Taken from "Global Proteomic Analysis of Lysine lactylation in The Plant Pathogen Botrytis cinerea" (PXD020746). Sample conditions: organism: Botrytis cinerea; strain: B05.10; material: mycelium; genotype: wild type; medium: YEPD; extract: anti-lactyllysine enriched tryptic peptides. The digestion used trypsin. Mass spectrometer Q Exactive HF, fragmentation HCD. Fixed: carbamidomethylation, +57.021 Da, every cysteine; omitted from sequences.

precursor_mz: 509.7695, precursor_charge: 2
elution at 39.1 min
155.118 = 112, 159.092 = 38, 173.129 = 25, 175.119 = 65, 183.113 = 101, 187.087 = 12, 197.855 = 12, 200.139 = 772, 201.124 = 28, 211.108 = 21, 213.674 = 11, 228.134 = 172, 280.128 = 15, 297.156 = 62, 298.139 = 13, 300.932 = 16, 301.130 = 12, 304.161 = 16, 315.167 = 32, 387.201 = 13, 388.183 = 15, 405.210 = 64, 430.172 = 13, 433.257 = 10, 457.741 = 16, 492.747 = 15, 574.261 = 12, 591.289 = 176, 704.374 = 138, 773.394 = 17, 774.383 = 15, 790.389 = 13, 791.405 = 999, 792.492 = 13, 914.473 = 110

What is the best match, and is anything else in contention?
NISLWTER
Certainty: confident, 99%

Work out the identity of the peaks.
{"y6": 791.405, "a2": 200.139, "y4": 591.289, "b2": 228.134, "y5": 704.374, "internal IS-H2O": 183.113, "y1": 175.119, "y3": 405.210, "b3-H2O": 297.156, "immonium W": 159.092, "b3": 315.167, "internal IS": 201.124, "internal IS-CO": 173.129, "b2-NH3": 211.108, "y6-H2O": 773.394, "y2": 304.161, "y6-NH3": 774.383, "y3-NH3": 388.183, "y3-H2O": 387.201, "b3-NH3": 298.139, "y4-NH3": 574.261}

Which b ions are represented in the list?
b2 and b3.